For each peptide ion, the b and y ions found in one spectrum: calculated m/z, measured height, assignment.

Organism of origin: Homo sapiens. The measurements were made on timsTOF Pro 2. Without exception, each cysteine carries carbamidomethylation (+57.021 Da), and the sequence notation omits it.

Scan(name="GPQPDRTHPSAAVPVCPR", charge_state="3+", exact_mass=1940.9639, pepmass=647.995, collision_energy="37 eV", ms2=[(1314.655, 31, "b13+"), (1053.551, 14, "y10+"), (956.498, 28, "y9+"), (894.452, 23, "y16++"), (889.427, 38, "b8+"), (869.466, 18, "y8+"), (830.423, 37, "y15++"), (798.429, 38, "y7+"), (781.896, 64, "y14++"), (752.369, 26, "b7+"), (727.392, 28, "y6+"), (724.383, 33, "y13++"), (657.831, 50, "b13++"), (651.321, 31, "b6+"), (628.324, 100, "y5+"), (608.297, 28, "b12++"), (595.809, 50, "y11++"), (572.778, 43, "b11++"), (537.260, 50, "b10++"), (531.271, 36, "y4+"), (527.279, 45, "y10++"), (493.744, 37, "b9++"), (445.217, 49, "b8++"), (432.202, 38, "y3+"), (314.665, 45, "y5++"), (272.172, 29, "y2+")])

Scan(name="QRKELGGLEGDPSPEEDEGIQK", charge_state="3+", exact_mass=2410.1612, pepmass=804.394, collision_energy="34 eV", ms2=[(1367.691, 38, "b13+"), (1343.596, 6, "y12+"), (1228.569, 23, "y11+"), (1183.607, 44, "b11+"), (1142.059, 44, "y21++"), (1133.035, 78, "b21++"), (1044.484, 59, "y9+"), (1012.464, 34, "b19++"), (919.432, 52, "b17++"), (861.918, 45, "b16++"), (700.812, 47, "y13++"), (684.349, 64, "b13++"), (672.302, 46, "y12++"), (640.833, 100, "b12++"), (614.788, 43, "y11++"), (592.307, 70, "b11++"), (574.320, 25, "y5+"), (506.283, 20, "b9++")])

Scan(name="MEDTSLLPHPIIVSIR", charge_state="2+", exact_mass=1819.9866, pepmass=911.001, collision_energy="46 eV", ms2=[(1144.720, 39, "y10+"), (1031.636, 76, "y9+"), (1024.477, 49, "b9+"), (934.583, 12, "y8+"), (797.524, 53, "y7+"), (790.365, 40, "b7+"), (587.388, 67, "y5+"), (375.235, 100, "y3+")])

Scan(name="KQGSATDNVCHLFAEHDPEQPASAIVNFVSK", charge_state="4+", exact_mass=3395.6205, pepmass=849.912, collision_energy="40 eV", ms2=[(1486.790, 30, "y14+"), (1311.611, 43, "b12+"), (1296.083, 54, "b24++"), (1260.695, 6, "y12+"), (1248.602, 42, "y22++"), (1168.587, 79, "y21++"), (1133.003, 29, "b20++"), (1132.636, 42, "y11+"), (1100.058, 43, "y20++"), (1068.974, 30, "b19++"), (1061.468, 42, "b10+"), (1043.516, 40, "y19++"), (1035.583, 14, "y10+"), (1004.453, 44, "b18++"), (969.981, 38, "y18++"), (964.546, 27, "y9+"), (955.926, 23, "b17++"), (901.437, 22, "b9+"), (898.413, 61, "b16++"), (877.514, 100, "y8+"), (869.942, 51, "y16++"), (829.883, 53, "b15++"), (806.477, 28, "y7+"), (802.369, 55, "b8+"), (801.412, 54, "y15++"), (765.362, 25, "b14++"), (743.899, 53, "y14++"), (693.393, 66, "y6+"), (688.326, 43, "b7+"), (656.309, 29, "b12++"), (630.851, 45, "y12++"), (599.767, 38, "b11++"), (594.325, 34, "y5+"), (566.822, 48, "y11++"), (482.777, 39, "y9++"), (480.282, 36, "y4+"), (451.222, 50, "b9++"), (403.742, 71, "y7++"), (333.213, 24, "y3+"), (314.182, 40, "b3+")])

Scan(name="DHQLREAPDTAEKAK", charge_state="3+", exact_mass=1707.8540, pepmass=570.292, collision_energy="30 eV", ms2=[(1059.532, 53, "y10+"), (947.469, 52, "b8+"), (859.452, 69, "y8+"), (779.379, 23, "b6+"), (728.891, 67, "y13++"), (531.752, 100, "b9++"), (381.152, 48, "b3+")])

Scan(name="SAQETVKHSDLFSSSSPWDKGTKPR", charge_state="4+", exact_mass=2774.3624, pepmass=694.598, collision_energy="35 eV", ms2=[(987.537, 33, "y8+"), (947.968, 38, "y17++"), (904.452, 100, "y16++"), (846.939, 76, "y15++"), (802.881, 56, "b15++"), (801.458, 67, "y7+"), (790.397, 74, "y14++"), (716.863, 43, "y13++"), (715.849, 55, "b13++"), (673.347, 69, "y12++"), (672.333, 34, "b12++"), (629.831, 85, "y11++"), (558.336, 43, "y5+"), (542.799, 43, "y9++"), (542.257, 36, "b10++"), (501.314, 40, "y4+"), (484.743, 47, "b9++"), (441.227, 73, "b8++"), (287.135, 30, "b3+"), (272.172, 43, "y2+")])